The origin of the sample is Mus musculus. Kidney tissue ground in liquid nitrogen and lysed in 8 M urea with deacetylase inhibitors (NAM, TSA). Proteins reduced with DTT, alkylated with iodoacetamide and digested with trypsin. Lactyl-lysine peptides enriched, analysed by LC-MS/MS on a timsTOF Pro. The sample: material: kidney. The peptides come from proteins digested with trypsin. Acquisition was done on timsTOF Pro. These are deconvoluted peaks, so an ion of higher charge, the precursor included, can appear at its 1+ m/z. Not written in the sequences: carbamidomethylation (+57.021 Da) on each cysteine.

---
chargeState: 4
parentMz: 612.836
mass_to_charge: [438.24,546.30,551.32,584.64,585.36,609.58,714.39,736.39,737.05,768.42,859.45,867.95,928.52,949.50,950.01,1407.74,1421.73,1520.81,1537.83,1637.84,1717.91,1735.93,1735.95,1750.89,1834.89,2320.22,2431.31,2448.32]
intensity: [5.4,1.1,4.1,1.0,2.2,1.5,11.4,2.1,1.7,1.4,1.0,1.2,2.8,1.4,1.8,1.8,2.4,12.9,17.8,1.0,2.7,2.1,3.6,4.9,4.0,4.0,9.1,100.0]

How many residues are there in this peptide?
Residue count: 20.

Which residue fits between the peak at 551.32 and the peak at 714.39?
The residue mass of tyrosine (Y) is 163.06, which matches the gap of 163.07.

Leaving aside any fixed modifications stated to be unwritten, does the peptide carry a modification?
Yes, it has hydroxyisobutyrylation on K14.

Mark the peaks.
438.24 [y4] | 551.32 [y5 +L] | 714.39 [y6 +Y] | 928.52 [y7 +K[hydroxyisobutyryl]] | 1407.74 [y11] | 768.42 [y12++ +Q] | 546.30 [y13+++ +T] | 1750.89 [y14 +N] | 736.39 [y18+++] | 2320.22 [y19 +L] | 585.36 [b5] | 1421.73 [b12] | 1520.81 [b13 +V] | 949.50 [b15++ +K[hydroxyisobutyryl]Y] | 1717.91 [b14-NH3] | 859.45 [b14-NH3++] | 2448.32 [prec]

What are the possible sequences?
KLTEIINTQHENVK[hydroxyisobutyryl]YLPGHK
Confidence: 0.90

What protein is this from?
Glycerol-3-phosphate dehydrogenase [NAD(+)], cytoplasmic (Gpd1, P13707), residues 49 to 68.

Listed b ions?
b5, b12, b13 and b15.

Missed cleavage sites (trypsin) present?
1, namely after K1.

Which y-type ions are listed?
y4, y5, y6, y7, y11, y12, y13, y14, y18 and y19.